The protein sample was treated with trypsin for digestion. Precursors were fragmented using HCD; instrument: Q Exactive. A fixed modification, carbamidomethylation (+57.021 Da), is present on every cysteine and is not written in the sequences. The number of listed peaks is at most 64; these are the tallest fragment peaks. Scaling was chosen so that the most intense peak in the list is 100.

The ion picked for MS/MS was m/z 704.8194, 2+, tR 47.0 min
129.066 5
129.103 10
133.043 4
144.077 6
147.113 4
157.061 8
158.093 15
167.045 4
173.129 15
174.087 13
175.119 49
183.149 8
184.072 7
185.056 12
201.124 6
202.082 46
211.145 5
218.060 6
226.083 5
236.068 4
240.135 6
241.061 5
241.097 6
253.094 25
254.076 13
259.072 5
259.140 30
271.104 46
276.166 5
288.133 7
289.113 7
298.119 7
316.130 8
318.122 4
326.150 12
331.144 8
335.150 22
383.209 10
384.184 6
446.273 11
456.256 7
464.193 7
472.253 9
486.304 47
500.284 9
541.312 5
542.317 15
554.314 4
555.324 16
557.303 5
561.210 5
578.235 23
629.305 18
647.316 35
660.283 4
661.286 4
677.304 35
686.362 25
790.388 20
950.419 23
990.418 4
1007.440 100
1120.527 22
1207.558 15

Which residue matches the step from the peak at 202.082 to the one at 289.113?
The gap equals 87.031 and corresponds to serine (S), which has a residue mass of 87.032.

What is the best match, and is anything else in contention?
#1 NSSIGCIVNECR | 0.99

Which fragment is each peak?
133.04 -> immonium C(cam), 158.09 -> y1-NH3, 173.13 -> int(SI-CO), 174.09 -> a2, 175.12 -> y1, 184.07 -> b2-H2O, 185.06 -> b2-NH3, 201.12 -> int(SI), 202.08 -> b2, 218.06 -> int(GC), 271.10 -> b3-H2O, 289.11 -> b3, 318.12 -> y2-NH3, 331.14 -> int(IGC), 335.15 -> y2, 384.18 -> b4-H2O, 464.19 -> y3, 561.21 -> y4-NH3, 578.24 -> y4, 660.28 -> y5-NH3, 677.30 -> y5, 790.39 -> y6, 950.42 -> y7, 990.42 -> y8-NH3, 1007.44 -> y8, 1120.53 -> y9, 1207.56 -> y10

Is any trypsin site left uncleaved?
None were missed.

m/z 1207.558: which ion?
At m/z 1207.558 the ion is y10, which denotes the last 10 residues (SIGCIVNECR), charge 1+.

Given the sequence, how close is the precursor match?
Calculation gives m/z 704.8190, hence an error of +0.5 ppm.

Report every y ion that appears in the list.
y1, y2, y3, y4, y5, y6, y7, y8, y9 and y10.